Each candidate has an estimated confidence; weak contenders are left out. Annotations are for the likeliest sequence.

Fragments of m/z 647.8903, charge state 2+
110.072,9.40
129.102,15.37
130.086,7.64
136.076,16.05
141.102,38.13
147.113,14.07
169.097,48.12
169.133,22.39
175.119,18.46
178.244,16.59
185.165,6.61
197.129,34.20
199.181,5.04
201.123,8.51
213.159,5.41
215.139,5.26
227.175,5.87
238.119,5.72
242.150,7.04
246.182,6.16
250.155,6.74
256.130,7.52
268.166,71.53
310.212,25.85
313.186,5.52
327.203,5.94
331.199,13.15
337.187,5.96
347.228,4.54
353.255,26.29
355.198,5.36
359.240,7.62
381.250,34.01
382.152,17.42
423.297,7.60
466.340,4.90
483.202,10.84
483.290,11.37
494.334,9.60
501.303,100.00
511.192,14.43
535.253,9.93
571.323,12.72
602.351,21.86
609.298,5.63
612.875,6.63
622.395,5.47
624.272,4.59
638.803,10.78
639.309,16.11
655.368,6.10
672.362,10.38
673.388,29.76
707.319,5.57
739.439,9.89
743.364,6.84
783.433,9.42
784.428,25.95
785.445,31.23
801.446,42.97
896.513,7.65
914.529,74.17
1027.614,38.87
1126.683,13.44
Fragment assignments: {"501.303": "y5", "914.529": "y9", "268.166": "b3", "169.097": "b2", "801.446": "y8", "1027.614": "y10", "141.102": "a2", "197.129": "int PV", "381.250": "b4", "673.388": "y7", "353.255": "a4", "310.212": "int PVI", "169.133": "int PV-CO", "602.351": "y6", "129.102": "y1-H2O", "147.113": "y1", "1126.683": "y11", "483.290": "y5-H2O", "494.334": "b5", "783.433": "y8-H2O", "201.123": "int TV", "896.513": "y9-H2O", "130.086": "y1-NH3", "423.297": "int PVIL", "256.130": "int TPG", "242.150": "int LQ", "250.155": "b3-H2O", "185.165": "int VI-CO", "246.182": "y2", "227.175": "int IL", "238.119": "int TPG-H2O", "313.186": "int LQA", "622.395": "b6", "213.159": "int VI", "355.198": "int PGTV", "199.181": "int IL-CO", "466.340": "a5", "347.228": "y3"}
Rank 1: APVILQATPGTVK
Match probability: 0.99
Competing matches: n/a
PTMs: none
Calculated mass: 1293.7656 Da
Error: +0.3 ppm

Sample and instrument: The analysed material came from Moorella thermoacetica ATCC 39073. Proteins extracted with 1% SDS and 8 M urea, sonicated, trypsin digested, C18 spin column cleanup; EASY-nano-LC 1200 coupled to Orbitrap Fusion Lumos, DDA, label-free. Sample details: strain: ATCC 39073. The enzyme used for digestion was trypsin. MS2 spectra: HCD, acquired on Orbitrap Fusion Lumos.